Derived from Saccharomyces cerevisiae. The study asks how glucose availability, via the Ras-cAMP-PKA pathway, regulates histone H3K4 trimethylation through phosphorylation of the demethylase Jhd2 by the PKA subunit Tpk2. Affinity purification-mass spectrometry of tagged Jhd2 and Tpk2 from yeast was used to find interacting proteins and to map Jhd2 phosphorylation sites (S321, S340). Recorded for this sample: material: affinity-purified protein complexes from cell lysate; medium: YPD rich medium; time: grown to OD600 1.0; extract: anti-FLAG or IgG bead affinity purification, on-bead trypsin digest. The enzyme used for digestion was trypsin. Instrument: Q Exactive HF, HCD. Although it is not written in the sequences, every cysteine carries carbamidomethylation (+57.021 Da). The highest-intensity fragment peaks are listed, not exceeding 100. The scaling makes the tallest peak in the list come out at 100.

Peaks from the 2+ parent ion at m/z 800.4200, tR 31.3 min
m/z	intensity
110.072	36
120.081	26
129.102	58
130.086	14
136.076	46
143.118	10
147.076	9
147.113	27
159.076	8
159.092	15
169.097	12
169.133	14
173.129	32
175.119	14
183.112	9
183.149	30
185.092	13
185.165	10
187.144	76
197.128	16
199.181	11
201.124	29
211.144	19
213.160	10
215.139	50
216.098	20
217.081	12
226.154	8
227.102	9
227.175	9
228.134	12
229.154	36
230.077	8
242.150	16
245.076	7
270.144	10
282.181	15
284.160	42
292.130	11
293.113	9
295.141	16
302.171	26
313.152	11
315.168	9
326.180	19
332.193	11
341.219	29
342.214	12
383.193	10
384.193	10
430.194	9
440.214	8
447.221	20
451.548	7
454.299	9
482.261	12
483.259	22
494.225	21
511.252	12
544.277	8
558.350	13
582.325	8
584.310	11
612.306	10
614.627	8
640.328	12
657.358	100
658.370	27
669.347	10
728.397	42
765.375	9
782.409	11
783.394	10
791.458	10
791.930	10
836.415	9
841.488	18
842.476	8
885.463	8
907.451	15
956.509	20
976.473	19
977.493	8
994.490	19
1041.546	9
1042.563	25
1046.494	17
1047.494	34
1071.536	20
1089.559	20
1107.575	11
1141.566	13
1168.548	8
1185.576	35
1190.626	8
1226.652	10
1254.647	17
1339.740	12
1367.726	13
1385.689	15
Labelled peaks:
y1 +K	147.113
y3 +NA	332.193
y4 +D	447.221
y6 +PI	657.358
y7 +A	728.397
y8 +L	841.488
y9 +D	956.509
y10 +D	1071.536
y11 +N	1185.576
y13 +SI	1385.689
b2 +TL	215.139
b3 +S	302.171
y1-H2O	129.102
y1-NH3	130.086
y2-NH3	201.124
y3-NH3	315.168
y4-NH3	430.194
y6-NH3	640.328
y11-NH3	1168.548
b2-H2O	197.128
b3-H2O	284.160
a2	187.144
int LAP	282.181
int PIDN	440.214
int PIDNA	511.252
Ranking:
1) TLSINDDLAPIDNAK [90%]
Chemical formula: C68H114N18O26
Monoisotopic mass: 1598.8152 Da
Precursor error: +6.4 ppm
Explained intensity: 39%
Bonds covered: 11 of 14
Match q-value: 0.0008
Source protein: Uncharacterized protein YGR117C (YGR117C, P53270)
Stretches of unproven order: T1-L2, P10-I11, N13-A14